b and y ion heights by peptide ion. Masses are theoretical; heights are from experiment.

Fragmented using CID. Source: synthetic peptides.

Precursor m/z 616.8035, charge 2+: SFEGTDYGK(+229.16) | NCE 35
235.108 [90] b_2
364.150 [70] b_3
376.276 [180] y_1
406.721 [10] y_5(2+)
421.172 [30] b_4
433.297 [999] y_2
435.232 [30] y_6(2+)
499.753 [380] y_7(2+)
522.219 [70] b_5
573.287 [50] y_8(2+)
596.361 [460] y_3
637.246 [140] b_6
711.387 [410] y_4
800.310 [240] b_7
812.435 [110] y_5
857.331 [50] b_8
869.457 [290] y_6
998.499 [60] y_7

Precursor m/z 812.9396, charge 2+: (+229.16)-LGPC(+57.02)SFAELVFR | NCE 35
322.187 [40] y_2
343.254 [310] b_1
400.276 [190] b_2
421.256 [40] y_3
534.340 [490] y_4
613.305 [20] y_10(2+)
641.816 [10] y_11(2+)
657.359 [80] b_4
663.382 [50] y_5
734.420 [100] y_6
744.391 [110] b_5
881.488 [100] y_7
891.460 [140] b_6
962.497 [130] b_7
968.520 [130] y_8
1091.539 [649] b_8
1128.551 [30] y_9
1204.623 [250] b_9
1225.603 [370] y_10
1282.625 [999] y_11
1303.692 [230] b_10
1450.760 [160] b_11

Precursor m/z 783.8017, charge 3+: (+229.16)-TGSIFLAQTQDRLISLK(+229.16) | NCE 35
331.218 [57] b_1
376.276 [358] y_1
388.239 [38] b_2
401.784 [19] y_5(2+)
475.271 [132] b_3
479.834 [999] y_6(2+)
489.360 [151] y_2
537.348 [38] y_7(2+)
576.392 [434] y_3
588.355 [245] b_4
601.377 [75] y_8(2+)
651.901 [113] y_9(2+)
689.476 [320] y_4
715.930 [132] y_10(2+)
735.424 [396] b_5
751.449 [396] y_11(2+)
774.423 [132] b_12(2+)
802.560 [320] y_5
807.991 [189] y_12(2+)
830.965 [189] b_13(2+)
848.508 [320] b_6
881.525 [377] y_13(2+)
887.507 [189] b_14(2+)
919.545 [264] b_7
931.023 [189] b_15(2+)
938.067 [302] y_14(2+)
958.661 [170] y_6
981.583 [132] y_15(2+)
987.565 [226] b_16(2+)
1010.094 [509] y_16(2+)
1047.604 [207] b_8
1073.688 [38] y_7
1148.651 [57] b_9
1201.747 [19] y_8
1302.794 [19] y_9
1391.737 [264] b_11
1501.890 [19] y_11
1774.006 [19] b_14

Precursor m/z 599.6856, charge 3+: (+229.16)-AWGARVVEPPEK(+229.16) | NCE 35
301.207 [60] b_1
350.216 [90] y_4(2+)
376.276 [90] y_1
386.227 [80] b_5(2+)
435.761 [30] b_6(2+)
485.295 [70] b_7(2+)
487.287 [20] b_2
505.318 [30] y_2
544.308 [30] b_3
549.817 [999] b_8(2+)
591.856 [10] y_8(2+)
602.371 [20] y_3
615.345 [20] b_4
655.885 [30] y_10(2+)
699.424 [599] y_4
711.391 [60] b_11(2+)
748.925 [120] y_11(2+)
828.466 [20] y_5
1026.603 [20] y_7
1098.626 [60] b_8